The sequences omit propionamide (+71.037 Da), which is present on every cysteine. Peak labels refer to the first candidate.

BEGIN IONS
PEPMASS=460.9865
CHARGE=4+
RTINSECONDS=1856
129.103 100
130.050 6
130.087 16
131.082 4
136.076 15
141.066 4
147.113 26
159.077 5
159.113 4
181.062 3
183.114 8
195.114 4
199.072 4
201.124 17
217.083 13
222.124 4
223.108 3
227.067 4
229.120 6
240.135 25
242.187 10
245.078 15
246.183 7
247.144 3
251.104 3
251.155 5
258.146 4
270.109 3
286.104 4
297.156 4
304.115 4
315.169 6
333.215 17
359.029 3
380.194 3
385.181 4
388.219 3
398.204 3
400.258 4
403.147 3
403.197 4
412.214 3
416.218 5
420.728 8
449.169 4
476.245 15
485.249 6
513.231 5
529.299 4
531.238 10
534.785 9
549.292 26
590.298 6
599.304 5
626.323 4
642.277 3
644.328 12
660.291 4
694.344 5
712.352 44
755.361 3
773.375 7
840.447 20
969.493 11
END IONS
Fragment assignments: 129.103 [y(1)-H2O+], 130.087 [y(1)-NH3+], 131.082 [int GT-CO], 136.076 [immonium Y], 141.066 [int GT-H2O], 147.113 [y(1)+], 159.077 [int GT], 199.072 [int SE-H2O], 201.124 [int EV-CO], 217.083 [int SE], 223.108 [int YS-CO], 227.067 [int ED-H2O], 229.120 [int EV], 240.135 [int EK-H2O], 242.187 [b(2)+], 245.078 [int ED], 246.183 [y(2)+], 251.104 [int YS], 258.146 [int EK], 286.104 [int SES-H2O], 304.115 [int SES], 333.215 [y(3)+], 400.258 [b(4)+], 403.147 [int GTED], 412.214 [y(7)-NH3++], 416.218 [int KGTE], 420.728 [y(7)++], 476.245 [y(8)-H2O++], 485.249 [y(8)++], 529.299 [b(5)+], 534.785 [y(9)++], 549.292 [y(5)+], 590.298 [y(10)-H2O++], 599.304 [y(10)++], 626.323 [b(6)-H2O+], 644.328 [b(6)+], 694.344 [y(6)-H2O+], 712.352 [y(6)+], 755.361 [b(7)-H2O+], 773.375 [b(7)+], 840.447 [y(7)+], 969.493 [y(8)+]
First choice: LKGTEDEVEKYSESVK
Est. probability: 0.99
Modified residues: none | Chemical formula: C79H129N19O31 | Monoisotopic mass: 1839.9102 Da | Precursor error: +3.6 ppm | Share of listed intensity explained: 84% | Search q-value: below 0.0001 | From protein: Tropomyosin beta chain (TPM2, P07951) | Position in protein: 50-65 | Taxon: Homo sapiens | Observed mass: 1839.917 Da | Residues the ladder does not order: L1-K2, G3-T4, S12-E13

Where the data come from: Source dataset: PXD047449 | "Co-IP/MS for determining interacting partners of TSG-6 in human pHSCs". The analysed material came from Homo sapiens. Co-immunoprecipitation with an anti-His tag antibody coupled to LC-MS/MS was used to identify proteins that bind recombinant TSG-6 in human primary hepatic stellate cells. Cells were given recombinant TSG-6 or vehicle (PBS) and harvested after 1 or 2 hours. Conditions of this sample: material: primary hepatic stellate cells; treatment: vehicle (PBS); time: 1 h; extract: anti-His tag co-immunoprecipitation. Digested with trypsin. Fragmentation: HCD; instrument: Orbitrap Fusion.